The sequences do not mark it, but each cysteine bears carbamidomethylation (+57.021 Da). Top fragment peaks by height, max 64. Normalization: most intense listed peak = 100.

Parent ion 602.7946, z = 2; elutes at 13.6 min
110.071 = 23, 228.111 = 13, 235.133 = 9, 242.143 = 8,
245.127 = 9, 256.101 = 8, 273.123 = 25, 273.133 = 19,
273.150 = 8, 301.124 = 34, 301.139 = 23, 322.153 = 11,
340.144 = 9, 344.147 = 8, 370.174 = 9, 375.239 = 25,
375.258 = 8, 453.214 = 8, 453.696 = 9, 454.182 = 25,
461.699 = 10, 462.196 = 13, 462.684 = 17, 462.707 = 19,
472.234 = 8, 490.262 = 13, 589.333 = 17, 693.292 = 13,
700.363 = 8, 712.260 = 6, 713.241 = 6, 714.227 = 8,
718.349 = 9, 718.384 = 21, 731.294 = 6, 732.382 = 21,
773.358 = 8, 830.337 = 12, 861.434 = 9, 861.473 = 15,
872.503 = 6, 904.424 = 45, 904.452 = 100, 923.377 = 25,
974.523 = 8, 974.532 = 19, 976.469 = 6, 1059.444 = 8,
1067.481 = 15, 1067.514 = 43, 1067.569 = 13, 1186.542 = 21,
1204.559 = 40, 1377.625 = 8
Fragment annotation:
mz,ion
375.24,y3
490.26,y4
589.33,y5
718.38,y6
904.45,y7
1067.51,y8
301.12,b2
830.34,b6
245.13,y2-NH3
700.36,y6-H2O
273.13,a2
344.15,int. EVD
110.07,H immonium
Possible identities:
1. HYWEVDISR (confidence 0.90)
Formula: C55H77N15O16
Theoretical neutral mass: 1203.5673 Da
Precursor mass error: +6.1 ppm
Cleavages seen: 6 of 8
Precursor neutral mass: 1203.575 Da
Residues whose order the peaks leave open: I7-R9

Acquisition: The sample material stems from Mus musculus. Sample details: material: bone marrow-derived macrophages; treatment: lipopolysaccharide (LPS); extract: anti-FTO immunoprecipitation, SDS-PAGE gel band. The peptides result from digestion with trypsin. MS/MS acquired on TripleTOF 5600.